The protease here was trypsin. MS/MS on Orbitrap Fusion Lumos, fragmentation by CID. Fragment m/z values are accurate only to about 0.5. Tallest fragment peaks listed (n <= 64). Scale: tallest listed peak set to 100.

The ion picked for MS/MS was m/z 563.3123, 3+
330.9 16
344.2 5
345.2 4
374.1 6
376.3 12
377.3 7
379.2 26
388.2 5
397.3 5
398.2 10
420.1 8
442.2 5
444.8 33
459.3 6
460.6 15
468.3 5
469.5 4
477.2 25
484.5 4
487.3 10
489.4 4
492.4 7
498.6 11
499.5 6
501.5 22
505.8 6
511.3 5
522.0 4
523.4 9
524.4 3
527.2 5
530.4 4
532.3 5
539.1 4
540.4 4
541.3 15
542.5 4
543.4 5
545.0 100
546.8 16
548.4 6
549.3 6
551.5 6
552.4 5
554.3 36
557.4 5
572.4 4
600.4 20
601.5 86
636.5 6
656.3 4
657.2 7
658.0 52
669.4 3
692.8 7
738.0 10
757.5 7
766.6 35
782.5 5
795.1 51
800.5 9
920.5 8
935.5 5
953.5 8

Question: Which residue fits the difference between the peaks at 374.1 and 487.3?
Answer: Measured gap 113.2 versus residue mass 113.1: a match to leucine or isoleucine (L/I).

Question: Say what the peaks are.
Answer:
330.9 y(3)++
344.2 b(7)++
374.1 b(4)
376.3 y(1)
379.2 y(4)++
444.8 y(5)++
487.3 b(5)
501.5 y(6)++
523.4 y(2)
524.4 y(2) iso1
545.0 y(7)++
600.4 b(6)
601.5 y(8)++
658.0 y(9)++
669.4 b(7)-H2O
738.0 y(10)++
757.5 y(4)
766.6 y(11)++
782.5 b(8)-H2O
795.1 y(12)++
800.5 b(8)

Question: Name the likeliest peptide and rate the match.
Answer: VGGC(+57.02)LLSLMPHFK(+229.16), 99%

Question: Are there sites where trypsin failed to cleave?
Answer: None were missed.

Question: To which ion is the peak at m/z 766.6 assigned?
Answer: Ion: y(11)++. m/z: 766.6. Corresponds to the last 11 residues (GCLLSLMPHFK), charge 2+.